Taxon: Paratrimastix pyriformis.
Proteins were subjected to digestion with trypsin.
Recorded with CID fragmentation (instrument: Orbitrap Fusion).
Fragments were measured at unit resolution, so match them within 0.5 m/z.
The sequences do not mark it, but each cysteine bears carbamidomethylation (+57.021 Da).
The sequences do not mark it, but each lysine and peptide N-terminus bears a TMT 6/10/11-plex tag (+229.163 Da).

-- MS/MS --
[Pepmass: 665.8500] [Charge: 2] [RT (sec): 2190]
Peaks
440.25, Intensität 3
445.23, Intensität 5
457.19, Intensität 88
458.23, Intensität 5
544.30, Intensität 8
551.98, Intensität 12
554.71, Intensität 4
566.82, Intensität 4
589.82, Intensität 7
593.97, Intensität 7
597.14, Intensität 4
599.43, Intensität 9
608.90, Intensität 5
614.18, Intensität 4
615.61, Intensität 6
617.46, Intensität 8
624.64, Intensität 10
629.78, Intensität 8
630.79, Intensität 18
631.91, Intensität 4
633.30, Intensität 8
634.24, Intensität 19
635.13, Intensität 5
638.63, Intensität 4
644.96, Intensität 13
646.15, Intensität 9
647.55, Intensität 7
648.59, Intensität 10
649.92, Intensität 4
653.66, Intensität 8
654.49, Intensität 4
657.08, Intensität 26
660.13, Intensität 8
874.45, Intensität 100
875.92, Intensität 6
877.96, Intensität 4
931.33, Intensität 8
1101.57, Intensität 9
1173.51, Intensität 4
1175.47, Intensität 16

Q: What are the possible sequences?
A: GSAVTNDGPQR (0.99)

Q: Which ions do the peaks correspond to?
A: 874.45 is b7; 457.19 is y4; 657.08 is precursor-H2O^2+; 931.33 is b8; 544.30 is b4; 458.23 is y4 13C; 445.23 is b3; 440.25 is y4-NH3

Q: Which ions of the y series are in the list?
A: y4.

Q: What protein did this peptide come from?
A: Phthiocerol synthesis polyketide synthase type I PpsE (PAPYR_3712, A0ABQ8ULC0), residues 773 to 783.

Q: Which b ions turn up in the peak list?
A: b3, b4, b7 and b8.